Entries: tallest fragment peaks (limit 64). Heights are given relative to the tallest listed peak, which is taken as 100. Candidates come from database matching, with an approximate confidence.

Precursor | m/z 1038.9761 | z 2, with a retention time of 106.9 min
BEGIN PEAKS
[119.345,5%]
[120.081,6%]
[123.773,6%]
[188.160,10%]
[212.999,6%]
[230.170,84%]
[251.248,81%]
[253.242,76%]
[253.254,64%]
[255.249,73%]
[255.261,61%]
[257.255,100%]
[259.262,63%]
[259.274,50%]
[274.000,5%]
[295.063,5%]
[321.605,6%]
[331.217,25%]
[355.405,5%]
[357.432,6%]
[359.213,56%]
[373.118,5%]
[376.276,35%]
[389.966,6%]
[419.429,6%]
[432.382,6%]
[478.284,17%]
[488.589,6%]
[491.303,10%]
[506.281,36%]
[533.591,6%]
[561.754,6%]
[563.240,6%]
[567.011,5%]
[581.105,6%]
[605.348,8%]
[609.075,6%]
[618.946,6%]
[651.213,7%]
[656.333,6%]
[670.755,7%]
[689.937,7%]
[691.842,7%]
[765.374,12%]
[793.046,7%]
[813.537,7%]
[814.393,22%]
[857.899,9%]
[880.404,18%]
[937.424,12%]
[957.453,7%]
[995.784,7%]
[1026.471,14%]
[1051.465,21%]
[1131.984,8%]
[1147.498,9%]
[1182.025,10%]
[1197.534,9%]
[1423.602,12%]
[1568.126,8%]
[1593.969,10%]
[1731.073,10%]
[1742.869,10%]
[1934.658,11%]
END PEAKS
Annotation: 376.276 -> y1 | 491.303 -> y2 | 814.393 -> y4 | 1026.471 -> y6 | 1197.534 -> y8 | 359.213 -> b1 | 506.281 -> b2 | 605.348 -> b3 | 765.374 -> b4 | 880.404 -> b5 | 937.424 -> b6 | 1051.465 -> b7 | 1423.602 -> b10 | 561.754 -> y7-H2O++ | 331.217 -> a1 | 478.284 -> a2 | 373.118 -> int PDC(+57.02) | 120.081 -> imm(F) | 230.170 -> whole tag
Sequence: (+229.16)-EFVC(+57.02)DGNPDC(+57.02)YDK(+229.16)
Posterior probability: 99%
Mods: a TMT 6/10/11-plex tag on the N-terminus, carbamidomethylation on C4, carbamidomethylation on C10 and a TMT 6/10/11-plex tag on K13
Elemental formula: C83[13C]8H135N19[15N]2O30S2
Theoretical neutral mass: 2075.9334 Da
Precursor error: +2.0 ppm
Backbone bonds with an ion: 11 of 12
Measured neutral mass: 2075.938 Da
Stretches of unproven order: P8-D9

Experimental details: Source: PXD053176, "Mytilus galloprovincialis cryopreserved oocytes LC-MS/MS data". This one is from Mytilus galloprovincialis. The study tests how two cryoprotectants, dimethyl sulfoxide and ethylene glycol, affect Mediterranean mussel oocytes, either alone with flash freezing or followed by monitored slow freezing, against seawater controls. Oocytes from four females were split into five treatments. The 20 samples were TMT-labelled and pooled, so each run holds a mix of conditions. The digestion used trypsin. The experiment used LTQ Orbitrap Elite as its mass spectrometer.